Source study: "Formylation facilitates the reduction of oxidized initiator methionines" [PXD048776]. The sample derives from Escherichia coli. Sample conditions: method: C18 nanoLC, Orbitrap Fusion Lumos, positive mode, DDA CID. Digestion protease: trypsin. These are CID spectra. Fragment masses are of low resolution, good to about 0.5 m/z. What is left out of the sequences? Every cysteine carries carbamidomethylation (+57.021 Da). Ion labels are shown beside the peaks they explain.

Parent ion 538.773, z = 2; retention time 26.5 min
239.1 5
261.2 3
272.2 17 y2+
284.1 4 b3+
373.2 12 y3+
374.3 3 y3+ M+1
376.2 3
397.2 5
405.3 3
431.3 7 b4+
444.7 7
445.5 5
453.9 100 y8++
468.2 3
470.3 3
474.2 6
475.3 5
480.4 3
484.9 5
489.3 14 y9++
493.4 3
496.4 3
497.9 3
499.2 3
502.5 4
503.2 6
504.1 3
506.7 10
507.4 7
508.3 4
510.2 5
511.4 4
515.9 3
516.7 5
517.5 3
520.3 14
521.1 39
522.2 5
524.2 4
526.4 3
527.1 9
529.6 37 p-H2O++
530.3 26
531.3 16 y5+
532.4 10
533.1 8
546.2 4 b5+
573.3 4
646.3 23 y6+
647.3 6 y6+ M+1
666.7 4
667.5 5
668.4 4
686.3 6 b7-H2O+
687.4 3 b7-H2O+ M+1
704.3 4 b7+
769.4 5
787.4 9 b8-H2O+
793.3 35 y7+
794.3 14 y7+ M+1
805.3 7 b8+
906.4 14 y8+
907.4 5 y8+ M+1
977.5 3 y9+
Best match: VAIM[Oxidation]DGTTPR
Conf.: 99%
Mods: oxidation on M4
Theoretical neutral mass: 1075.5332 Da
Share of listed intensity explained: 57%
Protein: Chaperone protein DnaK (dnaK, P0A6Z0)
Residues: 16-25
Precursor neutral mass: 1075.531 Da
Peptide ends: one end was not made by the enzyme
Order not fixed by the main ion series: G6-T7, P9-R10